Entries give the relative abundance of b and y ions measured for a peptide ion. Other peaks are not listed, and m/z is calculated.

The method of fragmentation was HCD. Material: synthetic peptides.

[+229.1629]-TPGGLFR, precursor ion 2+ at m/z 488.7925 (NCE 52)
175.12 (100) [y1],
322.19 (11) [y2],
331.22 (80) [b1],
435.27 (2) [y3],
485.29 (23) [b3],
492.29 (4) [y4],
542.31 (54) [b4],
549.31 (11) [y5],
646.37 (18) [y6],
655.40 (4) [b5]

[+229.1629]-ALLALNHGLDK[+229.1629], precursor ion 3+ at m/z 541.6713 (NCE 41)
301.21 (21) [b1],
376.28 (51) [y1],
399.74 (16) [y5(2+)],
414.29 (41) [b2],
456.76 (1) [y6(2+)],
481.80 (5) [b7(2+)],
491.30 (34) [y2],
510.31 (8) [b8(2+)],
527.38 (64) [b3],
598.41 (100) [b4],
604.39 (25) [y3],
624.37 (1) [b10(2+)],
661.41 (75) [y4],
711.50 (40) [b5],
798.47 (7) [y5],
825.54 (37) [b6],
912.51 (3) [y6]

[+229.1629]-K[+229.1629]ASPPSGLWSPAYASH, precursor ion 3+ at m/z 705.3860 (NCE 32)
156.08 (75) [y1],
243.11 (44) [y2],
294.22 (4) [b1(2+)],
314.15 (19) [y3],
373.25 (23) [b3(2+)],
477.21 (10) [y4],
513.82 (6) [b6(2+)],
542.33 (16) [b7(2+)],
598.87 (54) [b8(2+)],
645.30 (24) [y6],
685.33 (14) [y13(2+)],
691.91 (41) [b9(2+)],
732.33 (9) [y7],
735.43 (100) [b10(2+)],
745.50 (18) [b3],
819.47 (58) [b12(2+)],
901.01 (13) [b13(2+)],
936.52 (17) [b14(2+)],
980.04 (26) [b15(2+)],
1196.74 (6) [b8],
1382.82 (5) [b9]

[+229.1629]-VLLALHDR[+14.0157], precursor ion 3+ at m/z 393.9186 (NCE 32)
189.13 (33) [y1],
221.11 (63) [y3(2+)],
277.66 (15) [y4(2+)],
304.16 (31) [y2],
313.17 (6) [y5(2+)],
329.24 (42) [b1],
369.72 (2) [y6(2+)],
441.22 (80) [y3],
442.32 (100) [b2],
554.30 (33) [y4],
555.41 (81) [b3],
625.34 (29) [y5],
626.44 (65) [b4],
738.43 (4) [y6],
739.53 (6) [b5],
851.51 (2) [y7]

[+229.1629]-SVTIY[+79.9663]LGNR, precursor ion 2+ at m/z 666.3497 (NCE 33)
175.12 (100) [y1],
289.16 (53) [y2],
317.20 (95) [b1],
346.18 (36) [y3],
459.27 (21) [y4],
517.32 (58) [b3],
630.40 (88) [b4],
702.30 (36) [y5],
815.38 (28) [y6],
873.43 (65) [b5],
916.43 (94) [y7],
986.52 (44) [b6],
1015.50 (51) [y8],
1043.54 (42) [b7],
1157.58 (79) [b8]

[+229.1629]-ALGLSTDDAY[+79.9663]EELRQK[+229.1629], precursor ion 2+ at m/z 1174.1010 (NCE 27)
301.21 (32) [b1],
376.28 (34) [y1],
414.29 (40) [b2],
471.31 (13) [b3],
504.33 (19) [y2],
584.40 (38) [b4],
660.44 (11) [y3],
671.43 (17) [b5],
772.48 (13) [b6],
773.52 (30) [y4],
887.50 (100) [b7],
902.56 (14) [y5],
967.46 (22) [y14(2+)],
986.47 (14) [b15(2+)],
1002.53 (90) [b8],
1024.00 (33) [y15(2+)],
1345.67 (65) [y8],
1445.64 (10) [b11],
1460.70 (47) [y9],
1574.68 (21) [b12],
1933.91 (14) [y14]

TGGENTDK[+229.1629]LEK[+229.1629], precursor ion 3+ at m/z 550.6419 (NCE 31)
159.08 (31) [b2],
216.10 (28) [b3],
345.14 (22) [b4],
376.28 (59) [y1],
459.18 (6) [b5],
488.33 (53) [y4(2+)],
505.32 (69) [y2],
516.76 (6) [b8(2+)],
545.85 (75) [y5(2+)],
596.37 (75) [y6(2+)],
618.40 (41) [y3],
653.39 (100) [y7(2+)],
717.91 (22) [y8(2+)],
746.42 (41) [y9(2+)],
774.94 (28) [y10(2+)]

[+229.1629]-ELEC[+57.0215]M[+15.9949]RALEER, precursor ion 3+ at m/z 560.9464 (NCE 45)
175.12 (100) [y1],
304.16 (90) [y2],
359.21 (66) [b1],
387.22 (9) [y6(2+)],
433.20 (17) [y3],
472.30 (58) [b2],
532.76 (2) [b6(2+)],
546.29 (24) [y4],
601.34 (63) [b3],
617.33 (42) [y5],
689.34 (2) [b9(2+)],
761.37 (19) [b4]